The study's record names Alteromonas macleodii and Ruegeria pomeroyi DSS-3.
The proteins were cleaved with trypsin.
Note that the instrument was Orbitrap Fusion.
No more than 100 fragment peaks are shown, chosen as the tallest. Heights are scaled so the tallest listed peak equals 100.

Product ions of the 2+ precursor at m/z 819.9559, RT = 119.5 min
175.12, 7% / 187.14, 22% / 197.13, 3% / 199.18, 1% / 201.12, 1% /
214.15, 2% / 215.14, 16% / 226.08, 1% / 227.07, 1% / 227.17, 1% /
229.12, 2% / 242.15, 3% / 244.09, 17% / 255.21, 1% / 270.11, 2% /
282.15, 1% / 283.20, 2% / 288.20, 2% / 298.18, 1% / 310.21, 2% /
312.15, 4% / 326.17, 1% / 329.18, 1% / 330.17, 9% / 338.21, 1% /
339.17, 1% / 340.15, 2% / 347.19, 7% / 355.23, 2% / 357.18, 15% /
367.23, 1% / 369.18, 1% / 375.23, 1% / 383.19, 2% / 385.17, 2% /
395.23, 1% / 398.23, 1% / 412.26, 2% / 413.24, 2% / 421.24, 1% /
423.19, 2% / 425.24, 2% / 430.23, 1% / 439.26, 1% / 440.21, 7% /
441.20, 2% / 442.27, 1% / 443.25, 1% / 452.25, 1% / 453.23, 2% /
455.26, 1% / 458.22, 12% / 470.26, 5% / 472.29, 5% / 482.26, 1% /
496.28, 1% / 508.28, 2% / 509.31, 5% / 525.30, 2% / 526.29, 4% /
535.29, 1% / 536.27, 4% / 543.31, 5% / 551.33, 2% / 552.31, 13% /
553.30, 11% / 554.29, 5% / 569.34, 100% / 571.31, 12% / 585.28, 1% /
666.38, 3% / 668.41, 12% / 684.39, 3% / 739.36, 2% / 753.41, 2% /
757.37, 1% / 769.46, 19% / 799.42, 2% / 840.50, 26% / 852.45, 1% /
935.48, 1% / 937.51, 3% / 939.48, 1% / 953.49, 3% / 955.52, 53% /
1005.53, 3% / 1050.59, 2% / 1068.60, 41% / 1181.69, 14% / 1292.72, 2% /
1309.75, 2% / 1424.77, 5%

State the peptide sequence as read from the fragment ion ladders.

The neutral mass is 1637.897 Da for the 2+ precursor at m/z 819.9559.

Start at 19.018 (water plus a proton) and follow the y series from the C-terminus:
y1 175.12: +156.10 = R
y2 288.20: +113.08 = L/I
y3 375.23: +87.03 = S
y4 472.29: +97.06 = P
y5 569.34: +97.05 = P
y6 668.41: +99.07 = V
y7 769.46: +101.05 = T
y8 840.50: +71.04 = A
y9 955.52: +115.02 = D
y10 1068.60: +113.08 = L/I
y11 1181.69: +113.09 = L/I
y12 1309.75: +128.06 = Q
y13 1424.77: +115.02 = D
From the end of the y ladder to the whole peptide (MH+): 214.13 = perhaps L/I + T (order unknown)

b ions, from the N-terminus, starting at a proton (1.007):
b2 215.14: +214.13 = perhaps L/I + T (order unknown)
b3 330.17: +115.03 = D
b4 458.22: +128.05 = Q
b5 571.31: +113.09 = L/I
b6 684.39: +113.08 = L/I
b7 799.42: +115.03 = D

Putting the steps together: (214.13 Da)DQLLDATVPPSLR. This is not a full sequence. L stands for leucine or isoleucine, which have the same mass.

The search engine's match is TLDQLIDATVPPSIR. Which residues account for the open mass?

214.13 Da is TL, whose residues add up to 214.132.
Its calculated mass is 1637.899 Da, and the precursor gives 1637.897.

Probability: 0.99
Fragment ions: y1 = 175.12 | a2 = 187.14 | b2-H2O = 197.13 | int. LI-CO = 199.18 | int. TV = 201.12 | int. QL-CO = 214.15 | b2 = 215.14 | int. LI = 227.17 | int. LD = 229.12 | int. QL = 242.15 | int. DQ = 244.09 | int. PPS = 282.15 | y2 = 288.20 | int. TVP = 298.18 | b3-H2O = 312.15 | b3 = 330.17 | int. QLI = 355.23 | int. LDQ = 357.18 | y3 = 375.23 | int. TVPP = 395.23 | a4 = 430.23 | b4-H2O = 440.21 | b4-NH3 = 441.20 | y4-NH3 = 455.26 | b4 = 458.22 | int. LDQL = 470.26 | y4 = 472.29 | y10-NH3^2 = 526.29 | a5 = 543.31 | y5-H2O = 551.33 | y5-NH3 = 552.31 | b5-H2O = 553.30 | b5-NH3 = 554.29 | y5 = 569.34 | b5 = 571.31 | b6-H2O = 666.38 | y6 = 668.41 | b6 = 684.39 | y7 = 769.46 | b7 = 799.42 | y8 = 840.50 | b8-H2O = 852.45 | y9-H2O = 937.51 | b9-H2O = 953.49 | y9 = 955.52 | y10-H2O = 1050.59 | y10 = 1068.60 | y11 = 1181.69 | y12-NH3 = 1292.72 | y12 = 1309.75 | y13 = 1424.77